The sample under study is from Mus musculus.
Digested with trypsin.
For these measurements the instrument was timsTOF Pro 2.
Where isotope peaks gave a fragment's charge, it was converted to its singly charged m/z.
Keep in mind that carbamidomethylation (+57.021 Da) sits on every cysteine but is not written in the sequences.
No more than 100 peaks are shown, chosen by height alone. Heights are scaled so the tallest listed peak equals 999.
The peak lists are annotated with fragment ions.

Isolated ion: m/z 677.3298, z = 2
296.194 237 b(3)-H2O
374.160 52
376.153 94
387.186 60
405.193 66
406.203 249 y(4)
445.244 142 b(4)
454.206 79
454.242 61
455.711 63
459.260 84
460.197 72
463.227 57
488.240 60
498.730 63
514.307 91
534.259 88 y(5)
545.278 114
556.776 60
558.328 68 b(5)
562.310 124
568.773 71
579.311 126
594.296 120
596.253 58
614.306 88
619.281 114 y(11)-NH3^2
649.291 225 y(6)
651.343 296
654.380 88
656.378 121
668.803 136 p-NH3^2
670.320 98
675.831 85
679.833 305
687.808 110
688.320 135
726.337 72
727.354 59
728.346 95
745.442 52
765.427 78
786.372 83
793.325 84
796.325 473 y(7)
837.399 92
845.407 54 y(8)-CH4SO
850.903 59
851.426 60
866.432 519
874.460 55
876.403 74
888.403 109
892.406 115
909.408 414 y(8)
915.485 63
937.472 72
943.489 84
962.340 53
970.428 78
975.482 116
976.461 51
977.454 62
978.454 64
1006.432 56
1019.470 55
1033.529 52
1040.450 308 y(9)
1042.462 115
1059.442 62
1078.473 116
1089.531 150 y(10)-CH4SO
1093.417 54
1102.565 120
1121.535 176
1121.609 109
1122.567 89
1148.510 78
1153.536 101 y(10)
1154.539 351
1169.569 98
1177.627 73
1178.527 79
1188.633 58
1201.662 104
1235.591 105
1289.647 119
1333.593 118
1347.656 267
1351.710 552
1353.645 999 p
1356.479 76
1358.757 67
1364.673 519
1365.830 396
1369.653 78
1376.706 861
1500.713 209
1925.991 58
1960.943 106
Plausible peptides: {"VTLMLM(+15.99)DQGSSR": 0.99}
Modified residues: oxidation on M6; Chemical formula: C54H96N16O20S2; Theoretical neutral mass: 1352.6428 Da; Share of listed intensity explained: 26%